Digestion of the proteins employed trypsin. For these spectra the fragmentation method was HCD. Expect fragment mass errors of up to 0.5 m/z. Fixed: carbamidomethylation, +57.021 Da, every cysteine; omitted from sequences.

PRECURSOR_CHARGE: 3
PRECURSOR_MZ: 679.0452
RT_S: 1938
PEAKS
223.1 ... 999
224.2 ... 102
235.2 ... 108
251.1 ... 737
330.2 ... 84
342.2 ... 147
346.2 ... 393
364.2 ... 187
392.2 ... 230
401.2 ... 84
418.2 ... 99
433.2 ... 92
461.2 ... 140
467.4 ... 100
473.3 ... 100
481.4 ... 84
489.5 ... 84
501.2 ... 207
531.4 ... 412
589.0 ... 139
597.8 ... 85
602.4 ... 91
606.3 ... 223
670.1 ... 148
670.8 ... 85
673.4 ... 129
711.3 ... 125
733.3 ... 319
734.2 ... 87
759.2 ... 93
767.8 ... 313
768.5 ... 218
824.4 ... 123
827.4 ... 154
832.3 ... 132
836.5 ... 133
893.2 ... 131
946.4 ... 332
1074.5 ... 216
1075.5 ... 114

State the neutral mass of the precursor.
2034.114 Da, obtained as 3 × (m/z − 1.00728).

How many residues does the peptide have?
It contains 18 residues.

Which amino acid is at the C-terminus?
Arginine [R].

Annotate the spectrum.
y_4 at 418.2, y_5 +I at 531.4, y_7 +SD at 733.3, y_8 +V at 832.3, y_9 +N at 946.4, y_10 +Q at 1074.5, y_11^2 +H at 606.3, y_14^2 +PLL at 767.8, y_15^2 +H at 836.5, y_16^2 +L at 893.2, b_2 +HI at 251.1, b_3 +L at 364.2, b_4 +H at 501.2, b_6 +PL at 711.3, b_7 +L at 824.4, b_8^2 +H at 481.4, b_10^2 +QN at 602.4, y_15-H2O^2 at 827.4, b_3-H2O at 346.2, a_2 at 223.1, y_7 M+1 at 734.2, y_10 M+1 at 1075.5

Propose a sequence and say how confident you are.
1. HILHPLLHQNVSDISGVR	0.99